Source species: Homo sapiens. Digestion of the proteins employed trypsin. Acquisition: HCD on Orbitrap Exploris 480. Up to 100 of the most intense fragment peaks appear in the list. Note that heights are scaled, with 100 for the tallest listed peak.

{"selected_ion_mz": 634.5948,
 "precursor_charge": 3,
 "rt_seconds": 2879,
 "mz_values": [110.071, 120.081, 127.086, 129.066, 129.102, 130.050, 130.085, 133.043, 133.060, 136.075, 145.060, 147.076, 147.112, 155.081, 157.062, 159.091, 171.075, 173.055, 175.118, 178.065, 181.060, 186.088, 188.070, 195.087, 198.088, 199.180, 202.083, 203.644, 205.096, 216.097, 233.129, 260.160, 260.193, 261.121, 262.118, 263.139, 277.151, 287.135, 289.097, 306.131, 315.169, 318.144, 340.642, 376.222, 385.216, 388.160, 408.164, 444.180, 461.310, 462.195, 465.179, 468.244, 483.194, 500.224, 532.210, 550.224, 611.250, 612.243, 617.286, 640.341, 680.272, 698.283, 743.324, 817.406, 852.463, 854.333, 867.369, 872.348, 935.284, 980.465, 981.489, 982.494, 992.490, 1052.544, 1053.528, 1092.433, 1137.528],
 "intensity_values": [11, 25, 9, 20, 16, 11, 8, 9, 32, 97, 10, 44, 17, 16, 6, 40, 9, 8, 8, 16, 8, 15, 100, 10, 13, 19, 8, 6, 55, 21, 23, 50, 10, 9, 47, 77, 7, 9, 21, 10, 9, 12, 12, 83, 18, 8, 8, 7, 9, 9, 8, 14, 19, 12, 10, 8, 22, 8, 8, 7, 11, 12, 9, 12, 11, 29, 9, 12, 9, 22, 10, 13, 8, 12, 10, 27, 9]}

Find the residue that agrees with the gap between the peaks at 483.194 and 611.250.
The gap equals 128.056 and corresponds to glutamine (Q), which has a residue mass of 128.059.

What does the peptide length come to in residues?
The peptide has 20 residues.

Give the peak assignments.
205.096: y1 +W
262.118: y2 +G
550.224: y6
867.369: y9 +GPY
195.087: b2 +HG
483.194: b6
611.250: b7 +Q
306.131: b7^2
698.283: b8 +S
872.348: b10 +SS
1092.433: b12 +YG
388.160: y4-18
532.210: y6-18
408.164: b5-18
465.179: b6-18
680.272: b8-18
340.642: b8-18^2
854.333: b10-18
202.083: internal-GSG
318.144: internal-YGP
462.195: internal-PYGSG
110.071: Imm-H
136.075: Imm-Y
159.091: Imm-W

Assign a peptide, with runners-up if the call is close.
* HGSGSGQSSSYGPYGSGSGW: 0.99

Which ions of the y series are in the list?
y1, y2, y6 and y9.